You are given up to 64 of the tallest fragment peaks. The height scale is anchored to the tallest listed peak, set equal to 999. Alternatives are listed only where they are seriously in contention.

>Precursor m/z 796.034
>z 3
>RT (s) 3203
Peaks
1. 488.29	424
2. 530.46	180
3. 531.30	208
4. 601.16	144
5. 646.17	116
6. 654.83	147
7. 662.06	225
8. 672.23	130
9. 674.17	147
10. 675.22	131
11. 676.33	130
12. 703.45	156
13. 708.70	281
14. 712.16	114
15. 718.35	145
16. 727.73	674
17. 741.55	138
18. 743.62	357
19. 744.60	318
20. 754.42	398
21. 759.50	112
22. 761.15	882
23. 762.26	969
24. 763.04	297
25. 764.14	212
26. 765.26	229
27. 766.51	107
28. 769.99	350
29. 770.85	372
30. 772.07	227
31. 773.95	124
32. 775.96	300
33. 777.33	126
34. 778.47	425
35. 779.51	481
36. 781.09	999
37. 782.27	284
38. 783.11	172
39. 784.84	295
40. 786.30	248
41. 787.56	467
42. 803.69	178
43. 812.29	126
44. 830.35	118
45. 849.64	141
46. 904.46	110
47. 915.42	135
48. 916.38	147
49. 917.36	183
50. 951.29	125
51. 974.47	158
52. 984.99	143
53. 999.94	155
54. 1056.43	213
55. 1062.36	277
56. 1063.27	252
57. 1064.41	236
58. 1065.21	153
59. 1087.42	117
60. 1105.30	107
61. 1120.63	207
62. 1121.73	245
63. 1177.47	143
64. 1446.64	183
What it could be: {"(+57.02)-RYTMGDAPDFDRSQWLNEK": "less likely, 30%"}
Precursor neutral mass: 2385.080 Da
Marked peaks:
781.09 → b6
782.27 → b6 iso1
662.06 → y10^2
1056.43 → b17^2
1120.63 → b18^2
803.69 → y13^2
654.83 → b11-H2O^2
849.64 → b14^2
1087.42 → y18^2
904.46 → y7

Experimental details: Sample details: material: liver. Protein digestion was performed with trypsin. Frag. method: CID. Fragment masses are of low resolution, good to about 0.5 m/z.